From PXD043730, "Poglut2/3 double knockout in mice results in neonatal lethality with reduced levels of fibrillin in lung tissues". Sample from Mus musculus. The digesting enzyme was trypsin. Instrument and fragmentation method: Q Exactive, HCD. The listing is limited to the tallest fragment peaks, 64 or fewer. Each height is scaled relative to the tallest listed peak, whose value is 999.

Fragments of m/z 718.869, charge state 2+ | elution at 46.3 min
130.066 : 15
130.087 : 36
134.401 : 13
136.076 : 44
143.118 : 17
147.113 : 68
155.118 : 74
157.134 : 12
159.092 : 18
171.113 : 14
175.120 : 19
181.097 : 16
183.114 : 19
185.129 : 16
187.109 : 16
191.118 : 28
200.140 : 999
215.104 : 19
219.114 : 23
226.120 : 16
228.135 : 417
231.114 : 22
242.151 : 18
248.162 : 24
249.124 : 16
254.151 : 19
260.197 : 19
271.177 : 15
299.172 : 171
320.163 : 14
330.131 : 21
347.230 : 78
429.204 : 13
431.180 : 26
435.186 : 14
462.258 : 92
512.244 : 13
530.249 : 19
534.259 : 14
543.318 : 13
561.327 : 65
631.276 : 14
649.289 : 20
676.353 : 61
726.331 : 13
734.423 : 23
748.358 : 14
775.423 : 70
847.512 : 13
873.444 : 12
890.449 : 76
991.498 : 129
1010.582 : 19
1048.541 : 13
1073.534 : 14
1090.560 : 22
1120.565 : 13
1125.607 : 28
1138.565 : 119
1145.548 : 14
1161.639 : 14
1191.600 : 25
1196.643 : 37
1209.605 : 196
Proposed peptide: [+57.0215]-GLAFTDVDVDSIK (likely)
Neutral mass: 1435.723 Da
Peak labels:
130.066 : 15 [?]
130.087 : 36 [y_1-NH3]
134.401 : 13 [?]
136.076 : 44 [?]
143.118 : 17 [?]
147.113 : 68 [y_1]
155.118 : 74 [?]
157.134 : 12 [internal LA-CO]
159.092 : 18 [?]
171.113 : 14 [?]
175.120 : 19 [?]
181.097 : 16 [?]
183.114 : 19 [?]
185.129 : 16 [internal LA]
187.109 : 16 [internal DV-CO]
191.118 : 28 [internal AF-CO]
200.140 : 999 [a_2]
215.104 : 19 [internal DV]
219.114 : 23 [internal AF]
226.120 : 16 [?]
228.135 : 417 [b_2]
231.114 : 22 [internal FT-H2O]
242.151 : 18 [?]
248.162 : 24 [?]
249.124 : 16 [internal FT]
254.151 : 19 [?]
260.197 : 19 [y_2]
271.177 : 15 [a_3]
299.172 : 171 [b_3]
320.163 : 14 [internal AFT]
330.131 : 21 [internal DVD]
347.230 : 78 [y_3]
429.204 : 13 [?]
431.180 : 26 [internal TDVD]
435.186 : 14 [internal AFTD]
462.258 : 92 [y_4]
512.244 : 13 [?]
530.249 : 19 [?]
534.259 : 14 [?]
543.318 : 13 [y_5-H2O]
561.327 : 65 [y_5]
631.276 : 14 [?]
649.289 : 20 [?]
676.353 : 61 [y_6]
726.331 : 13 [?]
734.423 : 23 [?]
748.358 : 14 [?]
775.423 : 70 [y_7]
847.512 : 13 [?]
873.444 : 12 [?]
890.449 : 76 [y_8]
991.498 : 129 [y_9]
1010.582 : 19 [?]
1048.541 : 13 [?]
1073.534 : 14 [?]
1090.560 : 22 [?]
1120.565 : 13 [y_10-H2O]
1125.607 : 28 [?]
1138.565 : 119 [y_10]
1145.548 : 14 [?]
1161.639 : 14 [?]
1191.600 : 25 [y_11-H2O]
1196.643 : 37 [?]
1209.605 : 196 [y_11]